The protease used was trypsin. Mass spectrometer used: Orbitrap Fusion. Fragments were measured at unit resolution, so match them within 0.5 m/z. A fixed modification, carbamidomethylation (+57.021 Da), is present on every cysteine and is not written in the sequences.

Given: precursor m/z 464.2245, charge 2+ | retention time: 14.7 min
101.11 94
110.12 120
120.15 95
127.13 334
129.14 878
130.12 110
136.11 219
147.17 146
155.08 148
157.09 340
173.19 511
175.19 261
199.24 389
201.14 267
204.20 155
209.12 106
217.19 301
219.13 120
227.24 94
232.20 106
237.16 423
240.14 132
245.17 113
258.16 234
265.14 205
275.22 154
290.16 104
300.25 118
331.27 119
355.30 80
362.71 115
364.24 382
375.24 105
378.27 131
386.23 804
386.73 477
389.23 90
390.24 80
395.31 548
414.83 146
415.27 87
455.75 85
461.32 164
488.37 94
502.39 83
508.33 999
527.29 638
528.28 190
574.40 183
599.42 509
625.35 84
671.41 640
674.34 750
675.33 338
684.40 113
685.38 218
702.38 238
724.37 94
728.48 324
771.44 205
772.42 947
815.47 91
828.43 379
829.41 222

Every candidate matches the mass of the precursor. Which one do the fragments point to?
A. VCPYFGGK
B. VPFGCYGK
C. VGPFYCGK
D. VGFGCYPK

Candidate C: VGPFYCGK. A count of matched b and y ions gives 5 for A, 6 for B, 11 for C and 7 for D.

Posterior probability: 0.99
Ion assignments: 120.15 [immonium F], 129.14 [a2], 136.11 [immonium Y], 147.17 [y1], 157.09 [b2], 204.20 [y2], 364.24 [y3], 386.23 [y6++], 414.83 [y7++], 527.29 [y4], 528.28 [y4 isotope], 674.34 [y5], 675.33 [y5 isotope], 724.37 [b6], 771.44 [y6], 828.43 [y7], 829.41 [y7 isotope]